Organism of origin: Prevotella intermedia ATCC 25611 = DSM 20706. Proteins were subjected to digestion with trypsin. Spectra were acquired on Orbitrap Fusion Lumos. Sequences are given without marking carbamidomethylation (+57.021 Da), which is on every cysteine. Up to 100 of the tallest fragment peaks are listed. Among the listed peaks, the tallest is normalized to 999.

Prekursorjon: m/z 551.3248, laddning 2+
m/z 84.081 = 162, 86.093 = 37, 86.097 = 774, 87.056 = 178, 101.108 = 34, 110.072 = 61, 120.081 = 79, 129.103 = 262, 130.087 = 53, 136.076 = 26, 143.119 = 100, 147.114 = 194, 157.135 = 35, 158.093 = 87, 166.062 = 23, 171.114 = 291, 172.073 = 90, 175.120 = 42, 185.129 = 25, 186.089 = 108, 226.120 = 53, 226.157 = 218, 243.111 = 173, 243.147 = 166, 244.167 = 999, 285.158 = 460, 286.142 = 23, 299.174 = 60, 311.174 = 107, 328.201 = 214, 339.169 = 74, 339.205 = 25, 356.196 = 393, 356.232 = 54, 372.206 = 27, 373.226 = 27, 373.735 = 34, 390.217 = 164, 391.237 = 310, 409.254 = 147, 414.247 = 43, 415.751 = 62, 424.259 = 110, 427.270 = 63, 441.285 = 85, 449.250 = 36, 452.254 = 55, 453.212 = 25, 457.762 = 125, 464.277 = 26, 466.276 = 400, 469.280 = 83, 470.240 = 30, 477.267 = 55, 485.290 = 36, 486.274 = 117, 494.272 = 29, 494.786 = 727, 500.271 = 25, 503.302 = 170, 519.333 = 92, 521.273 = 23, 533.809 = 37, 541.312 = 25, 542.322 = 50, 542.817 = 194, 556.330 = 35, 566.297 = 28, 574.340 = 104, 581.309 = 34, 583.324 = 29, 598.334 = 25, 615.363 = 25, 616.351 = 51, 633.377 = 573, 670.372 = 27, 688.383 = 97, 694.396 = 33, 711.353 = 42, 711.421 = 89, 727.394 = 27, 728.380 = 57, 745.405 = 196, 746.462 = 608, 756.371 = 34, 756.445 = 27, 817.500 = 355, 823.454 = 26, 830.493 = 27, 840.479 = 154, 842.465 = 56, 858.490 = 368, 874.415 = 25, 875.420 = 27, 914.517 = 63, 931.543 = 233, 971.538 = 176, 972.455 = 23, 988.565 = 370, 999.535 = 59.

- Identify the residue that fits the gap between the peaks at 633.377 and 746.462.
  The match is leucine or isoleucine (L/I): gap 113.085, residue mass 113.084.

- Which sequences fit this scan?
  * LGNAINKFPK (0.99)

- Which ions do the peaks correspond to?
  {"147.11": "y1", "244.17": "y2", "391.24": "y3", "519.33": "y4", "633.38": "y5", "746.46": "y6", "373.74": "y6(2+)", "817.50": "y7", "409.25": "y7(2+)", "931.54": "y8", "466.28": "y8(2+)", "988.57": "y9", "494.79": "y9(2+)", "171.11": "b2", "285.16": "b3", "356.20": "b4", "469.28": "b5", "583.32": "b6", "711.42": "b7", "858.49": "b8", "129.10": "y1-H2O", "130.09": "y1-NH3", "226.16": "y2-H2O", "373.23": "y3-H2O", "616.35": "y5-NH3", "914.52": "y8-NH3", "457.76": "y8-NH3(2+)", "971.54": "y9-NH3", "486.27": "y9-NH3(2+)", "339.17": "b4-NH3", "452.25": "b5-NH3", "566.30": "b6-NH3", "694.40": "b7-NH3", "840.48": "b8-H2O", "143.12": "a2", "328.20": "a4", "441.29": "a5", "830.49": "a8", "542.32": "prec-H2O(2+)", "542.82": "prec-NH3(2+)", "157.14": "int AI-CO", "158.09": "int NA-CO", "172.07": "int GN", "185.13": "int AI", "186.09": "int NA", "243.11": "int GNA", "243.15": "int NK", "299.17": "int NAI", "356.23": "int INK", "390.22": "int NKF", "427.27": "int AINK", "503.30": "int INKF", "84.08": "imm K-NH3", "86.10": "imm L/I", "87.06": "imm N", "101.11": "imm K", "120.08": "imm F"}

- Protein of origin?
  Efflux transporter periplasmic adaptor subunit (CTI16_02265, A0AAJ3RJL4), residues 268 to 277; the same sequence is also encoded elsewhere (other genes: 13).

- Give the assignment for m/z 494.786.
  m/z 494.786: y9(2+), the last 9 residues (GNAINKFPK), charge 2+.

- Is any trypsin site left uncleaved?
  1 in total, after K7.

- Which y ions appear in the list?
  y1, y2, y3, y4, y5, y6, y7, y8 and y9.